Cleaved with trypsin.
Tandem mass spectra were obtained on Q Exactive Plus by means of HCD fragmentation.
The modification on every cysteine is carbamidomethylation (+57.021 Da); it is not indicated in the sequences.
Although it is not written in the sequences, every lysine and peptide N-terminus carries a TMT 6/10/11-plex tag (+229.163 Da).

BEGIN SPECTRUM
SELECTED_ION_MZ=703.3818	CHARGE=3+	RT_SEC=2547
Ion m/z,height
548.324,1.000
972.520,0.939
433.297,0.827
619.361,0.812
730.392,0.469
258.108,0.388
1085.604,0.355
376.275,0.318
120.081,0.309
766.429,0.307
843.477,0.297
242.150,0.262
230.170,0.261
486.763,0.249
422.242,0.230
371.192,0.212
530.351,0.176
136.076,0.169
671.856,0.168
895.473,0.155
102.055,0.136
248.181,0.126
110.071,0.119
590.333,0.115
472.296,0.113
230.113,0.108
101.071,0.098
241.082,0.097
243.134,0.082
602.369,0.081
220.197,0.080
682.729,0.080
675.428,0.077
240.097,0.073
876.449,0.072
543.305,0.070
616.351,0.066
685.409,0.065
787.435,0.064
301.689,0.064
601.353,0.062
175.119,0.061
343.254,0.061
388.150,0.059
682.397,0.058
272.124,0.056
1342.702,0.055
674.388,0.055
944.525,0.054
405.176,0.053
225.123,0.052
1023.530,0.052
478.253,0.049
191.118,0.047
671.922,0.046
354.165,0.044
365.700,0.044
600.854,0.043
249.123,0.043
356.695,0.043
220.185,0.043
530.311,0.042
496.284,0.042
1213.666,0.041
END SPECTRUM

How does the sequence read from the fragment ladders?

Precursor neutral mass is 2107.124 Da (m/z 703.3818, charge state 3+).

y series (read from the C-terminus; start 19.018, water plus a proton):
y1 376.275: +357.257 = K(+229.16)
y2 433.297: +57.022 = G
y3 548.324: +115.027 = a mass that would fit D
y4 619.361: +71.037 = A
y5 766.429: +147.068 = F
y6 895.473: +129.044 = E
y7 1023.530: +128.057 = Q
Last y ion to MH+: 1084.60 = an unassigned stretch

For the b series, read from the N-terminus and start from a proton (1.007):
b1 343.254: +342.247 = L/I with the terminal +229.16
b2 472.296: +129.042 = E
b4 616.351: +144.055 = a gap consistent with G + S
b5 730.392: +114.041 = N
b6 843.477: +113.085 = L/I
b7 972.520: +129.043 = E
b8 1085.604: +113.084 = L/I
b9 1213.666: +128.062 = Q
b10 1342.702: +129.036 = E

From these steps alone: LE{144.055}NLELQEFA{115.027}GK. L is written for L/I.

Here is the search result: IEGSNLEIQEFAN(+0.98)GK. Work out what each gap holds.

Gap 144.055 -> GS (144.053)
Gap 115.027 -> N(+0.98) (115.027)
Its calculated mass is 2107.120 Da, and the precursor gives 2107.124.

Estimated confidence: firm
Peaks accounted for: imm Q (101.071), imm E (102.055), imm F (120.081), int LE-H2O (225.123), int QE-CO (230.113), tag ion (230.170), int QE-H2O (240.097), int IQ (242.150), int LE (243.134), int QE (258.108), b1 (343.254), int EIQ (371.192), y1 (376.275), int QEF (405.176), y2 (433.297), b2 (472.296), y3-H2O (530.311), y3 (548.324), y4-H2O (601.353), b4 (616.351), y4 (619.361), b5 (730.392), y5 (766.429), b6 (843.477), y6 (895.473), a7 (944.525), b7 (972.520), y7 (1023.530), b8 (1085.604), b9 (1213.666), b10 (1342.702)